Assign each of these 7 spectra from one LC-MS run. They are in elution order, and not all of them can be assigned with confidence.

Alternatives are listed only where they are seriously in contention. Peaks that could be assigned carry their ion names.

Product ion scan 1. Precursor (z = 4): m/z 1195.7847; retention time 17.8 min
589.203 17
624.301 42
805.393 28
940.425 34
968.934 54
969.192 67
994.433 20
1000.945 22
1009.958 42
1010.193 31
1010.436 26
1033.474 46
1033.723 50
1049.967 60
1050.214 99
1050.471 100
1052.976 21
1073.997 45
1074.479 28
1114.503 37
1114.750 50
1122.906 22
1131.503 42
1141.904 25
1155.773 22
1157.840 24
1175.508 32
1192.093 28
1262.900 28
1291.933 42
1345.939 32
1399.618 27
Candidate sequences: unidentified

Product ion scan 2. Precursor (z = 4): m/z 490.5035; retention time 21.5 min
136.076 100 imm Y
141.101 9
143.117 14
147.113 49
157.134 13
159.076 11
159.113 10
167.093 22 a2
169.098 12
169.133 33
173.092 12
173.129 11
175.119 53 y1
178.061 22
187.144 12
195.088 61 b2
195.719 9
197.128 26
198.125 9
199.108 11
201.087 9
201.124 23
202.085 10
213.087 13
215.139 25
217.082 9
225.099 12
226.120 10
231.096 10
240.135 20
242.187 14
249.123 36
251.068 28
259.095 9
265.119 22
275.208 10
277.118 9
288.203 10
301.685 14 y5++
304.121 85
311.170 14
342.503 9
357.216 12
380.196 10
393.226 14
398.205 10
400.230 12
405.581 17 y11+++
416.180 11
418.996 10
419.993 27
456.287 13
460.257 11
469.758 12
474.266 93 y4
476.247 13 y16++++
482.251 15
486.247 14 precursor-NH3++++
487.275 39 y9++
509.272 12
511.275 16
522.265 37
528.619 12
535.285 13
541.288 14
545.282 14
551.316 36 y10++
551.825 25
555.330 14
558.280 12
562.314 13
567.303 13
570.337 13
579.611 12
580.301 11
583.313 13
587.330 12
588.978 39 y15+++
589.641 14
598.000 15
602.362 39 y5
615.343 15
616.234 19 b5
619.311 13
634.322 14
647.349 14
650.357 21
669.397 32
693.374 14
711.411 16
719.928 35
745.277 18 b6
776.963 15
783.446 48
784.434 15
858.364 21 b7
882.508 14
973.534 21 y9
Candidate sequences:
1) GHYEEELKSNGLKGLER [95%]
Bonds covered: 9 of 16

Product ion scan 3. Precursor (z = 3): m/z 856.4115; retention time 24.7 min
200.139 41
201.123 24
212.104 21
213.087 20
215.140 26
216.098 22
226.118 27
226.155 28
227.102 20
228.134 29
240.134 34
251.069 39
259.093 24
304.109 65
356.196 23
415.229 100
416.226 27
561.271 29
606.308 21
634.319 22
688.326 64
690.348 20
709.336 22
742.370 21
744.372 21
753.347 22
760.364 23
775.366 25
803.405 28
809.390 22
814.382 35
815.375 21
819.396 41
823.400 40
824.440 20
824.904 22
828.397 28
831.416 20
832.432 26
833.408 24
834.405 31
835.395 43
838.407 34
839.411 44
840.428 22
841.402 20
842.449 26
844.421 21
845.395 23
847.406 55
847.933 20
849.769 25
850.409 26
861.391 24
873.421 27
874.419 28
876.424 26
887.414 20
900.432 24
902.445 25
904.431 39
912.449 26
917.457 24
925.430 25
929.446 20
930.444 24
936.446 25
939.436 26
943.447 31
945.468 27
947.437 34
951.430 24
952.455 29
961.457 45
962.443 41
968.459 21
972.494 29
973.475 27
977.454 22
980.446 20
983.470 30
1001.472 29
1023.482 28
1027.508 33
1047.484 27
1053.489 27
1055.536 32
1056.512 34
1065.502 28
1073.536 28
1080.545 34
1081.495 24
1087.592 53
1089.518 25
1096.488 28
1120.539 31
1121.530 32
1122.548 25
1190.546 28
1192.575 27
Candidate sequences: none found

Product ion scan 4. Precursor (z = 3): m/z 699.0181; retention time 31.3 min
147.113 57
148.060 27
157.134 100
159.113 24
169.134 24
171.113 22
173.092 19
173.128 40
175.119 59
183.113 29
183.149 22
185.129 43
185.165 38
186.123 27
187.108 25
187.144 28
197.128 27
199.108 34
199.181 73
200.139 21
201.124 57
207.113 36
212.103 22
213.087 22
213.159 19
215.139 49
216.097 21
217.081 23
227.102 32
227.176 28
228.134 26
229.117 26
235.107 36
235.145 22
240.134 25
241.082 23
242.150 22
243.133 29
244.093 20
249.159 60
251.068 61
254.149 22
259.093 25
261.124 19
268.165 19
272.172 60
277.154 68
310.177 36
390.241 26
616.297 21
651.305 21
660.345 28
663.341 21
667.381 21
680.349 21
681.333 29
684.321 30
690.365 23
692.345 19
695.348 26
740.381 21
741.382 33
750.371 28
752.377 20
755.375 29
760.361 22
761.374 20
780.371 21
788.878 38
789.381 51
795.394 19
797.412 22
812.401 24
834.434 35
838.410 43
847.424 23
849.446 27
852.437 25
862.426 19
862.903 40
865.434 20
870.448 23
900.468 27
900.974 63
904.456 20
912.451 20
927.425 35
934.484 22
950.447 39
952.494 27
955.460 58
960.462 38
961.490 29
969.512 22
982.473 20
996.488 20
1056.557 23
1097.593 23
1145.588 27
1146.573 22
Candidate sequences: unidentified

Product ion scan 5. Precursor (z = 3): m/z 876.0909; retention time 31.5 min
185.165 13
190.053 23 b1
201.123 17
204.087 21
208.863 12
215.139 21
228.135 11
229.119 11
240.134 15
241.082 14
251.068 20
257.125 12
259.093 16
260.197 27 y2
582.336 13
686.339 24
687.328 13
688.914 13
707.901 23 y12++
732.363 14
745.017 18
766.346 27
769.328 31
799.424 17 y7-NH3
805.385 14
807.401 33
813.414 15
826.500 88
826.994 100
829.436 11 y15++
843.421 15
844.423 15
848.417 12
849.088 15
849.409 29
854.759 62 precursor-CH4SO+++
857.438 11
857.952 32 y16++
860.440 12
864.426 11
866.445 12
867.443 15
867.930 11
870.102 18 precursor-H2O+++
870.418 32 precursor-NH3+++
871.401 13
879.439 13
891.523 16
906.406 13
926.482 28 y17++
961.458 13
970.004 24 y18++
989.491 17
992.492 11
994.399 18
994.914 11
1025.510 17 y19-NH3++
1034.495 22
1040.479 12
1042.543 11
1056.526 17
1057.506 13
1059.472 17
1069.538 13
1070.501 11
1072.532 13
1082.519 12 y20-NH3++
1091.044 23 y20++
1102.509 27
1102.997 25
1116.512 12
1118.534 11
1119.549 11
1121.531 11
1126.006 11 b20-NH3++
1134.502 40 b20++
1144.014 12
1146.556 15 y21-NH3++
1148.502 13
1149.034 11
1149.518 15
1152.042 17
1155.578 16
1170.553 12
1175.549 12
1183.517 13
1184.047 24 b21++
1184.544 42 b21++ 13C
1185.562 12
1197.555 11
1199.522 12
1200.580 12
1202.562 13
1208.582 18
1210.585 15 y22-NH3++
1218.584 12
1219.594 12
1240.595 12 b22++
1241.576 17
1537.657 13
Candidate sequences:
1) [Acetyl]-M[Oxidation]QQNQSHGAGDLESLRQEAEVLK [85%]
Bonds covered: 10 of 22

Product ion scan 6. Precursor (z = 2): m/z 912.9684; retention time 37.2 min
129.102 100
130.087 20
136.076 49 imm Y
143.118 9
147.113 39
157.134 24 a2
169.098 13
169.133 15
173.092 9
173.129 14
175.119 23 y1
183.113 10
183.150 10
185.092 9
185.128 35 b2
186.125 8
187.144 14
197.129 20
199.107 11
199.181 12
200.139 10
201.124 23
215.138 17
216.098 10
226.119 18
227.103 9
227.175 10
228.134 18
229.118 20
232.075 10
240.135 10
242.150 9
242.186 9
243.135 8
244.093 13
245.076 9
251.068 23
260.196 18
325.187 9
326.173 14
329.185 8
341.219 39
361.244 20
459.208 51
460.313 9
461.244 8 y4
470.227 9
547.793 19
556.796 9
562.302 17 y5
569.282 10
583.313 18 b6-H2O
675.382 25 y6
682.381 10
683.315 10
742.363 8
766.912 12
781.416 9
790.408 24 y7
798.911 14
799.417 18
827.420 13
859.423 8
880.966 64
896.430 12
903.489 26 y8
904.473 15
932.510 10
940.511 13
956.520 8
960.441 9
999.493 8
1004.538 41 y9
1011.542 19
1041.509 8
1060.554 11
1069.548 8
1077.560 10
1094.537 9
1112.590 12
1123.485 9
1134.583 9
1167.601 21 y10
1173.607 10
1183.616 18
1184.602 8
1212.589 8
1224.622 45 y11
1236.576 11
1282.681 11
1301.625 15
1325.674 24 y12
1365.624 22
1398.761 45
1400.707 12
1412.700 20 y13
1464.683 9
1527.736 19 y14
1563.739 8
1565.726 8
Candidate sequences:
1) ALLDSTGYTLDITTGQR [99%]
Bonds covered: 13 of 16

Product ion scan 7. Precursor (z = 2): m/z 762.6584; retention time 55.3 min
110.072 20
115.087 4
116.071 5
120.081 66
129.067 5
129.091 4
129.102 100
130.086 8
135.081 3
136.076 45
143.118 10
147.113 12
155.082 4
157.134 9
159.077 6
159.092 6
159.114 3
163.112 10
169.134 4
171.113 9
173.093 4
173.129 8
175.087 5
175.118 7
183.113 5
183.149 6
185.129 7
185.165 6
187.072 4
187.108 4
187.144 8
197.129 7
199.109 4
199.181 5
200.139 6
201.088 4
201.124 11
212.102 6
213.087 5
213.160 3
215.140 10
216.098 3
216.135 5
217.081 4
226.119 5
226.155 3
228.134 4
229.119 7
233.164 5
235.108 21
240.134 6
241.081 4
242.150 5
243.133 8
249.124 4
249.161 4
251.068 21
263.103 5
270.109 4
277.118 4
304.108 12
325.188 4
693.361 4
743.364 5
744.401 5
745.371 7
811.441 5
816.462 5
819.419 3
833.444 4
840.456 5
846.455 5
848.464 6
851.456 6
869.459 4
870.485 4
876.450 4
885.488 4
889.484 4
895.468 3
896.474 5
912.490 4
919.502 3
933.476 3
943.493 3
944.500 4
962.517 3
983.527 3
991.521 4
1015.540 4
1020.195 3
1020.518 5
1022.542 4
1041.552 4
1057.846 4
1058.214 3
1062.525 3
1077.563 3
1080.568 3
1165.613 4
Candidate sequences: none found

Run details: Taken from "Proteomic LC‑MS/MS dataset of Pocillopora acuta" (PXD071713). The specimen is from Pocillopora acuta. Sample details: material: whole larvae (pool of 10); time: planula larva. enzyme=trypsin. Acquisition details: instrument Q Exactive HF, fragmentation HCD.